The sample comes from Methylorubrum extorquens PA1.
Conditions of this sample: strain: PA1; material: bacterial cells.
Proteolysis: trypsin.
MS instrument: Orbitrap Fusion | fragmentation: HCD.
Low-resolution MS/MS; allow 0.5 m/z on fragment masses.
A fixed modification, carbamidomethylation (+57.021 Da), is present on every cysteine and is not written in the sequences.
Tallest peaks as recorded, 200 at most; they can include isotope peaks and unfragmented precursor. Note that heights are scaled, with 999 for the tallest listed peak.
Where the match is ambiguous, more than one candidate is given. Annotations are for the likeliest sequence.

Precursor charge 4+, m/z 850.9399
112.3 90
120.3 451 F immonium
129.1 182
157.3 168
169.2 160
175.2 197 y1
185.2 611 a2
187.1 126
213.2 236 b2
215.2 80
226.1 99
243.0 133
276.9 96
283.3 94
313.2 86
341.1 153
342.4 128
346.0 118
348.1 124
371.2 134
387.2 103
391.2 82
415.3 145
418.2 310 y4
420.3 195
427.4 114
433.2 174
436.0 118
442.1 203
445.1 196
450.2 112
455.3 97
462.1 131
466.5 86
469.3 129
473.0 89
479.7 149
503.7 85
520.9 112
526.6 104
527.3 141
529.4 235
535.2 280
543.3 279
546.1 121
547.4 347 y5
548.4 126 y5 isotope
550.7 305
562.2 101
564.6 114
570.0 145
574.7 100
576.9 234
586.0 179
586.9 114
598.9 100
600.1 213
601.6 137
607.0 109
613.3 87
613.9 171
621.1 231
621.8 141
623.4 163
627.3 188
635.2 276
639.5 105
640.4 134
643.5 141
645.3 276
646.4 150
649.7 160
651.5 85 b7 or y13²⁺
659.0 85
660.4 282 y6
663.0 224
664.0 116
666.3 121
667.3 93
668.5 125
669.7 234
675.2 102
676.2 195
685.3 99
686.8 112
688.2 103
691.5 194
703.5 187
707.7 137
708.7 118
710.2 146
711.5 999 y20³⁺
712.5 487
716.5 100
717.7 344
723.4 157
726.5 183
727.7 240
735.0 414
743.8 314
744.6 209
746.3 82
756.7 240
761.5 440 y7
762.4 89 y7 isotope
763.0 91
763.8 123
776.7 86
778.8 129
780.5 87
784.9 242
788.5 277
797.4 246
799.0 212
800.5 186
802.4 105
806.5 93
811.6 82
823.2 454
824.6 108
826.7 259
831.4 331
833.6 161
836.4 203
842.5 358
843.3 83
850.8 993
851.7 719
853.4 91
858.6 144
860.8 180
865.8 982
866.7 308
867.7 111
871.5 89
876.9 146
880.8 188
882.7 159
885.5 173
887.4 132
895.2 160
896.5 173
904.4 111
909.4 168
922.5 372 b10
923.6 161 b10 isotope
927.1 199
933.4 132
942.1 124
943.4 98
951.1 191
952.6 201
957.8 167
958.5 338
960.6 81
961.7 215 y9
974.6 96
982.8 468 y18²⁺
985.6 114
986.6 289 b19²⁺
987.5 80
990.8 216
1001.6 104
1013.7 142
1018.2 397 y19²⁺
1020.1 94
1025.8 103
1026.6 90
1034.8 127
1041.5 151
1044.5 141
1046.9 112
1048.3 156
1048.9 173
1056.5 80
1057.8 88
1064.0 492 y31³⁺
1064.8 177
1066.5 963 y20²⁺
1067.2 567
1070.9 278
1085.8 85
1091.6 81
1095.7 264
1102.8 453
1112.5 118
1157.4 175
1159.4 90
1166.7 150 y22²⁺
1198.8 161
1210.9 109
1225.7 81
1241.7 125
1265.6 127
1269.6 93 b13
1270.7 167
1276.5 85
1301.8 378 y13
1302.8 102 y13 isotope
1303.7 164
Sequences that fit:
1) LVGGRPAGDVFEAPAFEEEKPGVSSLTIEGSVR | 0.99
Monoisotopic mass: 3399.7310 Da
Precursor mass error: -0.2 ppm
Bond coverage: 14 of 32
Protein match: Probable septum site-determining protein MinC (minC, A0AAX3WMT2)
Protein positions: 98-130
Protein's organism: Methylorubrum extorquens
Neutral mass: 3399.730 Da